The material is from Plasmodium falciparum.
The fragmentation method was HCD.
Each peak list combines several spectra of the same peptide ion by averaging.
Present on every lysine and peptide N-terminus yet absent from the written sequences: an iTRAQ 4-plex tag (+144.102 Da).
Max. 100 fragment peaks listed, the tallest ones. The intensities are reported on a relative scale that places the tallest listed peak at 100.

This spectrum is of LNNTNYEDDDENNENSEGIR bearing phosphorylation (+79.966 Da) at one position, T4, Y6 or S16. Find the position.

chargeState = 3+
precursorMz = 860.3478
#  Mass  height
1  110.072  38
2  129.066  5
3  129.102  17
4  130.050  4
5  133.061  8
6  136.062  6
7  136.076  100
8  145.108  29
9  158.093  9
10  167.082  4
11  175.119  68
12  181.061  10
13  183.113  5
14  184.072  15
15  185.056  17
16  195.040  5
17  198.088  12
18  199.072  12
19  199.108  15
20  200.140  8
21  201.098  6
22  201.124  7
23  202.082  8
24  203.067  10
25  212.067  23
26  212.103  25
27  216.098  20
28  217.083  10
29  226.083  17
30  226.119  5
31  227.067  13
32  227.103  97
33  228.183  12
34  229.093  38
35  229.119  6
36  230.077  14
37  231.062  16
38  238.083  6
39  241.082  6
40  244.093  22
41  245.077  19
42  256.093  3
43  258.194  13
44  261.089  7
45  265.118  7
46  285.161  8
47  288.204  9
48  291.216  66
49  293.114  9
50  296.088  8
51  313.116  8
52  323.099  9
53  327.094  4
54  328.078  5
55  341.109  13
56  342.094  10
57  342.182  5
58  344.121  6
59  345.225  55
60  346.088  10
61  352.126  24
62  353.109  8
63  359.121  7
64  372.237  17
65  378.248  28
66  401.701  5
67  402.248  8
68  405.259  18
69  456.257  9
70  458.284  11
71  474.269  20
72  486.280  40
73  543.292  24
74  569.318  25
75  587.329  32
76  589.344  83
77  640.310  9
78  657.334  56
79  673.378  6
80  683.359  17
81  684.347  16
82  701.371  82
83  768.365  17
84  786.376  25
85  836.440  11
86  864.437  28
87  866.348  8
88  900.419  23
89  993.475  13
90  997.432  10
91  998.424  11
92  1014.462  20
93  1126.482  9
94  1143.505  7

The evidence from b6 at 864.437 and b7 at 993.475 fits S16 and not Y6. When tested against b4 at 587.329, b5 at 701.371 and b6 at 864.437, the placement at S16 holds and the placement at T4 does not. Position of the modification: S16. Written out: LNNTNYEDDDENNENS[Phospho]EGIR.

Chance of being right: 0.99
Annotation: 136.076 (Y immonium); 145.108 (tag ion); 158.093 (y1-NH3); 175.119 (y1); 198.088 (internal-NT-H2O); 201.098 (internal-NN-CO); 203.067 (internal-DD-CO); 216.098 (internal-NT); 217.083 (internal-ED-CO); 226.083 (internal-EN-H2O); 227.067 (internal-ED-H2O); 229.093 (internal-NN); 231.062 (internal-DD); 244.093 (internal-EN); 245.077 (internal-ED); 258.194 (b1); 265.118 (internal-YE-CO); 288.204 (y2); 293.114 (internal-YE); 341.109 (internal-DEN-H2O); 345.225 (y3); 346.088 (internal-DDD); 359.121 (internal-DEN); 372.237 (b2); 456.257 (y4-H2O); 458.284 (a3); 474.269 (y4); 486.280 (b3); 543.292 (y5-H3PO4); 569.318 (b4-H2O); 587.329 (b4); 657.334 (y6-H3PO4); 673.378 (a5); 683.359 (b5-H2O); 684.347 (b5-NH3); 701.371 (b5); 786.376 (y7-H3PO4); 836.440 (a6); 864.437 (b6); 866.348 (y7-H2O); 900.419 (y8-H3PO4); 993.475 (b7); 1014.462 (y9-H3PO4); 1143.505 (y10-H3PO4)